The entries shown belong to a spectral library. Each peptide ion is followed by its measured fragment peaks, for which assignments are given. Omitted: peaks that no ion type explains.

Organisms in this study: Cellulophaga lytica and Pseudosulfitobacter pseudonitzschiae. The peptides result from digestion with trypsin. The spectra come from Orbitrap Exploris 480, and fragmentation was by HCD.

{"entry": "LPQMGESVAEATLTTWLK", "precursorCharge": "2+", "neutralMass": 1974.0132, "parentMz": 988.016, "data": [[101.071, 374, "imm Q"], [129.103, 346, "y1-H2O"], [147.113, 315, "y1"], [159.092, 285, "imm W"], [183.149, 194, "a2"], [211.145, 196, "b2"], [339.203, 491, "b3"], [357.161, 295, "int PQM"], [470.244, 212, "b4"], [547.324, 267, "y4"], [648.374, 391, "y5"], [656.306, 341, "b6"], [761.453, 209, "y6"], [842.418, 343, "b8"], [862.504, 263, "y7"], [922.971, 169, "y17-NH3++"], [931.473, 1000, "y17++"], [933.548, 279, "y8"], [979.017, 195, "precursor-H2O++"], [1062.590, 486, "y9"], [1133.622, 955, "y10"], [1232.700, 311, "y11"], [1319.728, 504, "y12"], [1448.761, 222, "y13"], [1505.791, 670, "y14"], [1636.832, 409, "y15"], [1764.867, 188, "y16"]]}
Reliability: very high

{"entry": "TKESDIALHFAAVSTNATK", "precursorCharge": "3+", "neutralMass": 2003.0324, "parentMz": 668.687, "data": [[110.071, 363, "imm H"], [120.081, 79, "imm F"], [129.102, 1000, "y1-H2O"], [130.087, 57, "y1-NH3"], [147.113, 105, "y1"], [185.128, 46, "int IA"], [212.139, 81, "b2-H2O"], [230.150, 283, "b2"], [248.161, 100, "y2"], [319.198, 43, "y3"], [341.182, 42, "b3-H2O"], [359.193, 134, "b3"], [387.186, 42, "int SDIA"], [433.244, 40, "y4"], [498.265, 169, "b9++"], [534.287, 52, "y5"], [561.249, 52, "b5"], [571.797, 67, "b10++"], [573.800, 183, "y11++"], [607.315, 74, "b11++"], [621.321, 193, "y6"], [635.002, 108, "y18+++"], [642.835, 70, "b12++"], [662.683, 72, "precursor-H2O+++"], [665.859, 50, "y13++"], [692.371, 40, "b13++"], [720.390, 124, "y7"], [722.401, 108, "y14++"], [727.363, 43, "b7-H2O"], [745.376, 68, "b7"], [779.916, 42, "y15++"], [791.427, 215, "y8"], [823.433, 220, "y16++"], [858.458, 188, "b8"], [862.464, 378, "y9"], [878.951, 147, "b17++"], [887.955, 611, "y17++"], [995.521, 45, "b9"], [1009.530, 372, "y10"], [1146.593, 174, "y11"], [1259.671, 49, "y12"]]}
Reliability: very high

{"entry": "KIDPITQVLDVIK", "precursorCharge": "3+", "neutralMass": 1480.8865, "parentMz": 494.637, "data": [[101.071, 305, "imm Q"], [129.102, 267, "y1-H2O"], [130.087, 87, "y1-NH3"], [147.113, 244, "y1"], [212.103, 131, "int TQ-H2O"], [230.114, 164, "int TQ"], [242.187, 53, "b2"], [260.197, 248, "y2"], [325.697, 177, "b6-H2O++"], [326.170, 53, "int IDP"], [328.187, 426, "int VLD"], [329.184, 75, "int TQV"], [334.702, 87, "b6++"], [339.202, 182, "b3-H2O"], [357.215, 534, "b3"], [359.265, 191, "y3"], [398.748, 134, "y7-H2O++"], [426.273, 65, "a4"], [427.255, 151, "int VLDV"], [440.248, 63, "int PITQ"], [441.269, 64, "int LDVI"], [449.767, 53, "y8-NH3++"], [454.266, 637, "b4"], [474.292, 482, "y4"], [488.630, 63, "precursor-H2O+++"], [539.358, 177, "a5"], [567.350, 855, "b5"], [587.377, 1000, "y5"], [650.390, 344, "b6-H2O"], [668.401, 206, "b6"], [677.397, 165, "y12++"], [686.445, 1000, "y6"], [779.436, 81, "b7-NH3"], [796.459, 486, "b7"], [797.474, 428, "y7-NH3"], [814.507, 307, "y7"], [895.522, 75, "b8"], [897.534, 53, "y8-H2O"], [915.546, 266, "y8"]]}
Reliability: very high